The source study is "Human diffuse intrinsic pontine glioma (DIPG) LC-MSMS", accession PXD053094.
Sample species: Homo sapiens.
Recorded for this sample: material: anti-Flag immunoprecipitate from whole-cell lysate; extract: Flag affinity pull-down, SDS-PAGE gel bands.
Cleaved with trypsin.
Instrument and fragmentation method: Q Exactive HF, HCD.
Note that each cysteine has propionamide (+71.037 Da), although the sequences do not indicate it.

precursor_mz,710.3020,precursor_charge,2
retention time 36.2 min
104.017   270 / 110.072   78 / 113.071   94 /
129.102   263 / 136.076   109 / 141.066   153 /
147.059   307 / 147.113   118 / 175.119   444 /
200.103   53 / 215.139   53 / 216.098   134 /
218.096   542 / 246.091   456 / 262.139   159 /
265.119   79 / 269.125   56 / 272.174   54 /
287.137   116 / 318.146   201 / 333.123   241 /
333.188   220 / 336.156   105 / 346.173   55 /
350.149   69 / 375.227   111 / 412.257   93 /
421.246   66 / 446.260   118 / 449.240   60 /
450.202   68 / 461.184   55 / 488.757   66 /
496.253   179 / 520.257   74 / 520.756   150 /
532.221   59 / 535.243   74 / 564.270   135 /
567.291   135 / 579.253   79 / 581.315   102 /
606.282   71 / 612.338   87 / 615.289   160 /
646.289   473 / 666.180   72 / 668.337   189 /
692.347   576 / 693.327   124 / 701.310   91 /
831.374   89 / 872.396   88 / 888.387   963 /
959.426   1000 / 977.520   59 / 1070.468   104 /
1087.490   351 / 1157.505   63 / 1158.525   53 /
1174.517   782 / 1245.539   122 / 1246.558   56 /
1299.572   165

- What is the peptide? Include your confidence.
  CASQSGM[Oxidation]TAYGTR
Posterior probability: 99%

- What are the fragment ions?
  175.119: y1, 333.188: y3, 496.253: y4, 567.291: y5, 668.337: y6, 872.396: y8, 959.426: y9, 1087.490: y10, 1174.517: y11, 246.091: b2, 333.123: b3, 461.184: b4, 1070.468: y10-NH3, 535.243: y10-H2O++, 579.253: y11-NH3++, 147.059: a1, 218.096: a2, 216.098: int(SQ), 269.125: int(ASQ-H2O), 287.137: int(ASQ), 318.146: int(TAY-H2O), 336.156: int(TAY), 136.076: Imm-Y